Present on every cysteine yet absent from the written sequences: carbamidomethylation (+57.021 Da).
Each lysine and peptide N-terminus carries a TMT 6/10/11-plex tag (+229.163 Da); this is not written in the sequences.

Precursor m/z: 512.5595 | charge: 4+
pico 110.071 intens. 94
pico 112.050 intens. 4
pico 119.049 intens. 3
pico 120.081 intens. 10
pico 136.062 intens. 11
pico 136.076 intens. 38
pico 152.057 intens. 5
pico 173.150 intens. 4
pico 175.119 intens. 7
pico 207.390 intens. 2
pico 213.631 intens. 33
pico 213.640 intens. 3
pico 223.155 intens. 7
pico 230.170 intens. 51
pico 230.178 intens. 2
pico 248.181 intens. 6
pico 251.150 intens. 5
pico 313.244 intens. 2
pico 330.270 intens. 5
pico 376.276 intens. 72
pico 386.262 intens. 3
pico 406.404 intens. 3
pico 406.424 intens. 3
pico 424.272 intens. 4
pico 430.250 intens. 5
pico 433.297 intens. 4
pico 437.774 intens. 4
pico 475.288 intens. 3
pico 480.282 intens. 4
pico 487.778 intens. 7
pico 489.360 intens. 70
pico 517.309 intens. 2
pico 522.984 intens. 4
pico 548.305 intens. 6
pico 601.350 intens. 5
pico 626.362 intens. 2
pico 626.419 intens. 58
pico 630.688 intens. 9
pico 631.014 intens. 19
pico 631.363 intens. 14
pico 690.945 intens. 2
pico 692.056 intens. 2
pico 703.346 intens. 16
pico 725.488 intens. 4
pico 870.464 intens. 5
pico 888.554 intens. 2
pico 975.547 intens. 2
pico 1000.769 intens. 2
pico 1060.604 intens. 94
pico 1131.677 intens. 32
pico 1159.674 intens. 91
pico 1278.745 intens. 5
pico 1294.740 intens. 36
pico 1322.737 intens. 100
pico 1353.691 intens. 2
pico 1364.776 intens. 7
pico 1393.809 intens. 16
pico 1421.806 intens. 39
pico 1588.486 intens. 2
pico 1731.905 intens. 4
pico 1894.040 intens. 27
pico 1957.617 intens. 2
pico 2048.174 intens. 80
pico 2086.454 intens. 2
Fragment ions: y1 376.276 | y2 489.360 | y3 626.419 | y4 725.488 | y5 888.554 | b2 430.250 | b5 703.346 | b6 1060.604 | b7 1159.674 | b8 1322.737 | b9 1421.806 | a7 1131.677 | a8 1294.740 | a9 1393.809 | internal HL-CO 223.155 | internal HL 251.150 | internal TGDK 631.363 | H immonium 110.071 | Y immonium 136.076 | whole tag 230.170
Best hit: AETGDKVYVHLK - near certain
Formula: C85[13C]12H158N19[15N]3O25 | Monoisotopic mass: 2046.2082 Da | Explained intensity: 72% | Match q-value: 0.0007 | Protein match: Ceruloplasmin (CP, P00450) | Protein's organism: Homo sapiens | Observed mass: 2046.209 Da

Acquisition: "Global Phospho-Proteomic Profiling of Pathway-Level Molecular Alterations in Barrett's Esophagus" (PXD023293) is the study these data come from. The sample originates from Homo sapiens. The sample: material: esophageal biopsy; multiplexed: Barrett's esophagus, paired adjacent normal and non-Barrett's control biopsies. Protein digestion was performed with trypsin. Source instrument: Q Exactive HF-X. The peak lists were processed by MaxQuant, which moves fragments of known charge to their 1+ m/z.